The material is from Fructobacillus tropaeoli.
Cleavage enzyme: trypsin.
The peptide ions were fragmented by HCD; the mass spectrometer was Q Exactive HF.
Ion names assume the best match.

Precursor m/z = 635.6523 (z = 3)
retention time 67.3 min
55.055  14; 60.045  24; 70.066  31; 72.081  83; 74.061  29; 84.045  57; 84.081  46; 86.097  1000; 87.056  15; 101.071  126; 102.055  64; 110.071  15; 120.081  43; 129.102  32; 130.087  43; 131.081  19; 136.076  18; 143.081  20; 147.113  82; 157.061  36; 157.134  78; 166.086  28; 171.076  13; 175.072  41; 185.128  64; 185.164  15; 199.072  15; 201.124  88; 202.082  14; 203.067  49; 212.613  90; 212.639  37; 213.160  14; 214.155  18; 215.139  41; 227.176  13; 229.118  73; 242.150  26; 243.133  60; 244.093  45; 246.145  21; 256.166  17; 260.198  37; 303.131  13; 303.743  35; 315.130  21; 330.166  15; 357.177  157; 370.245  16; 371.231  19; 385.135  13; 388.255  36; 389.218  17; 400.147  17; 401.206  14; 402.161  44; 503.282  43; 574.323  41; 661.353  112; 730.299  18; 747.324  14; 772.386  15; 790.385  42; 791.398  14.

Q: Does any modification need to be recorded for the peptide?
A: No.

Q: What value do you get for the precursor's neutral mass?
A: With 1.00728 as the proton mass, (m/z − 1.00728) × 3 = 1903.935 Da.

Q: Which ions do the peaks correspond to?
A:
- y_1+, 147.113
- y_1++, 74.061
- y_2+, 260.198
- y_3+, 388.255
- y_4+, 503.282
- y_5+, 574.323
- y_6+, 661.353
- y_7+, 790.385
- b_2+, 203.067
- b_7+, 747.324
- y_1-H2O+, 129.102
- y_1-NH3+, 130.087
- y_3-H2O+, 370.245
- y_3-NH3+, 371.231
- y_7-H2O+, 772.386
- b_4-H2O+, 400.147
- b_7-NH3+, 730.299
- a_1+, 60.045
- a_2+, 175.072
- int(AA), 143.081
- int(LA-CO), 157.134
- int(LA), 185.128
- int(NS), 202.082
- int(QI-CO), 214.155
- int(EL-CO), 215.139
- int(LL), 227.176
- int(QI), 242.150
- int(EL), 243.133
- int(DQ), 244.093
- int(LAA), 256.166
- int(TNS), 303.131
- int(ADQ), 315.130
- int(SEL), 330.166
- int(DQI), 357.177
- int(ALES), 401.206
- int(SADQ), 402.161
- imm. E-H2O, 84.045
- imm. K-NH3, 84.081
- imm. L/I, 86.097
- imm. N, 87.056
- imm. Q, 101.071
- imm. E, 102.055

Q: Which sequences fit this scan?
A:
  SDTNSELLAALESADQIK (prob. 99%)